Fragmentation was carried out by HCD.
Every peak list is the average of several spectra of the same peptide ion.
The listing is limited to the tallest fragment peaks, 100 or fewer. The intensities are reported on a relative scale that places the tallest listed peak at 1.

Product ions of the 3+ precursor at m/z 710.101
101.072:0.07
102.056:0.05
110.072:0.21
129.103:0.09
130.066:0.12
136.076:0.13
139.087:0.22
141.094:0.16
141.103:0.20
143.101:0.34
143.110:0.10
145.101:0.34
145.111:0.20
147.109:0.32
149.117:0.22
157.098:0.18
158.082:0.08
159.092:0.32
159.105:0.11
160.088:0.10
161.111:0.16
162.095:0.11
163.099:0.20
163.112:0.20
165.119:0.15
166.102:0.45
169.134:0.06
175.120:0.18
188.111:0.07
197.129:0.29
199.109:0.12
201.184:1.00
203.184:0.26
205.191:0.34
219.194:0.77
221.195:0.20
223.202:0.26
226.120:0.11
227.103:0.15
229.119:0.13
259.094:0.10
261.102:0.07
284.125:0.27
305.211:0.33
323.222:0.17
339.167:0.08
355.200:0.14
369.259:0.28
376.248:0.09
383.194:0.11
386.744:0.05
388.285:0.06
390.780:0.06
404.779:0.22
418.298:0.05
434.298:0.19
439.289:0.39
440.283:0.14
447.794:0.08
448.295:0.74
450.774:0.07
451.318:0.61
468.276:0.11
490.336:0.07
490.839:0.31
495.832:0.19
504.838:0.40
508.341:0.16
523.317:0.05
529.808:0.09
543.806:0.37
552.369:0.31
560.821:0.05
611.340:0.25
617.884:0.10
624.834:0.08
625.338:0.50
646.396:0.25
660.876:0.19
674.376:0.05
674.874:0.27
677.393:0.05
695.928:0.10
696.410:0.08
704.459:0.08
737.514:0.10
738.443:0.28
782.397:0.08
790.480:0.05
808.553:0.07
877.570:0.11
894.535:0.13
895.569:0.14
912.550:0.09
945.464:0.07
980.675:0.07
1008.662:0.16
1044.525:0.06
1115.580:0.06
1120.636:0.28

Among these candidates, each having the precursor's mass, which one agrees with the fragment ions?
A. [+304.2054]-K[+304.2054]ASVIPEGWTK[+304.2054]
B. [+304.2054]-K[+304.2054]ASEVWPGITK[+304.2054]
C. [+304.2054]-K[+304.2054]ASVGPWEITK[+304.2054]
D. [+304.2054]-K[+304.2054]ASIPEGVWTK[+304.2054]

[+304.2054]-K[+304.2054]ASIPEGVWTK[+304.2054], listed as D.

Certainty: very high
Assignments:
102.056: imm(E)
159.092: imm(W)
284.125: int(PEG)
305.211: intact tag
369.259: b1^2
383.194: int(PEGV)
404.779: b2^2
434.298: y1-NH3
439.289: b3-H2O^2
448.295: b3^2
451.318: y1
495.832: b4-H2O^2
504.838: b4^2
552.369: y2
560.821: y7^2
617.884: b6^2
646.396: b7^2
660.876: y9^2
695.928: b8^2
737.514: b1
738.443: y3
808.553: b2
877.570: b3-H2O
894.535: y5
980.675: a4
1008.662: b4
1120.636: y7